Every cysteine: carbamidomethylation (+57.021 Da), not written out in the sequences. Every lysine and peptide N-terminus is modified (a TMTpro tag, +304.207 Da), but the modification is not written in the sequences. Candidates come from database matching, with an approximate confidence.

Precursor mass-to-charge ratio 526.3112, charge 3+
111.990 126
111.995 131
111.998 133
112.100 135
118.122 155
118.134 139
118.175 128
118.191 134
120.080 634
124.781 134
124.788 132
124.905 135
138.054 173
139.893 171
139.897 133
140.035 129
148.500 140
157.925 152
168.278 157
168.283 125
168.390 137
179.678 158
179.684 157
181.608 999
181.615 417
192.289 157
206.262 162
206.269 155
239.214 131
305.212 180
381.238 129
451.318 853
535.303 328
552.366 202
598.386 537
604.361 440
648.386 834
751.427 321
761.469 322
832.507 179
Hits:
1) ETLLAM[Oxidation]FK: secure, 99%
Modified residues: oxidation on M6; Formula: C60[13C]14H123N11[15N]4O19S; Mass error: -4.7 ppm; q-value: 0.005; Protein: Threonine--tRNA ligase 1, cytoplasmic (TARS1, P26639); Position in protein: 224-231; Species: Homo sapiens; Measured neutral mass: 1575.912 Da
Assigned peaks:
111.990 126 ?
111.995 131 ?
111.998 133 ?
112.100 135 ?
118.122 155 ?
118.134 139 ?
118.175 128 ?
118.191 134 ?
120.080 634 imm(F)
124.781 134 ?
124.788 132 ?
124.905 135 ?
138.054 173 ?
139.893 171 ?
139.897 133 ?
140.035 129 ?
148.500 140 ?
157.925 152 ?
168.278 157 ?
168.283 125 ?
168.390 137 ?
179.678 158 ?
179.684 157 ?
181.608 999 ?
181.615 417 ?
192.289 157 ?
206.262 162 ?
206.269 155 ?
239.214 131 ?
305.212 180 whole tag
381.238 129 ?
451.318 853 y1
535.303 328 b2
552.366 202 ?
598.386 537 y2
604.361 440 ?
648.386 834 b3
751.427 321 ?
761.469 322 b4
832.507 179 b5

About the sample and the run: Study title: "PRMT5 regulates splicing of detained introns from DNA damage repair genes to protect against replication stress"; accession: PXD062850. Organism: Homo sapiens. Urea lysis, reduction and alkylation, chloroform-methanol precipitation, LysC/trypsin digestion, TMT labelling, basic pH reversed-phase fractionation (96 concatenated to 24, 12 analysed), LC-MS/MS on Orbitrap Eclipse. Recorded for this sample: material: Merkel cell carcinoma cells. Proteolysis: trypsin. The measurements used Orbitrap Eclipse as the mass spectrometer and HCD for fragmentation.